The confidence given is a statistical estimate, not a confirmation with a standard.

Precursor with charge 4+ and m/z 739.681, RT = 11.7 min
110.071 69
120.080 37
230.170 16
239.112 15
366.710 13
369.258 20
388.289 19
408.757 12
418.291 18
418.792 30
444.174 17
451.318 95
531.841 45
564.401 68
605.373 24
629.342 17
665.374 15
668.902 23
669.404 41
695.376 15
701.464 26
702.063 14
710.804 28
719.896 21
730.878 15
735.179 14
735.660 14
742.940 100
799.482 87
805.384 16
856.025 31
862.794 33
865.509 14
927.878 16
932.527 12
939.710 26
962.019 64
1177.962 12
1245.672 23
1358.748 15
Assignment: (+304.21)-K(+304.21)VPEFQFLIGDEAATHLK(+304.21) (confidence 0.99)
Modifications: a TMTpro tag on the N-terminus, a TMTpro tag on K1 and a TMTpro tag on K18; Formula: C119[13C]21H222N26[15N]6O36; Calculated mass: 2954.7051 Da; Share of listed intensity explained: 62%; Backbone bonds with an ion: 11 of 17; Observed mass: 2954.695 Da
What each peak is:
mz,ion
742.940,b7 2+
451.318,y1
799.482,b8 2+
110.071,H immonium
564.401,y2
531.841,b4 2+
669.404,b6 2+
120.080,F immonium
856.025,b9 2+
418.792,b2 2+
701.464,y3
605.373,b5 2+
1245.672,y9
369.258,b1 2+
239.112,internal TH
1358.748,y10
735.179,p-H2O 4+

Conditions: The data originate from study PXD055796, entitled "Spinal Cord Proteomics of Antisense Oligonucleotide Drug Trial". Species sampled: Homo sapiens. Sample details: run type: fraction series; material: spinal cord tissue; extract: high-pH reversed-phase peptide fraction; fraction: 23. Protease: trypsin. Acquisition: HCD on Orbitrap Astral.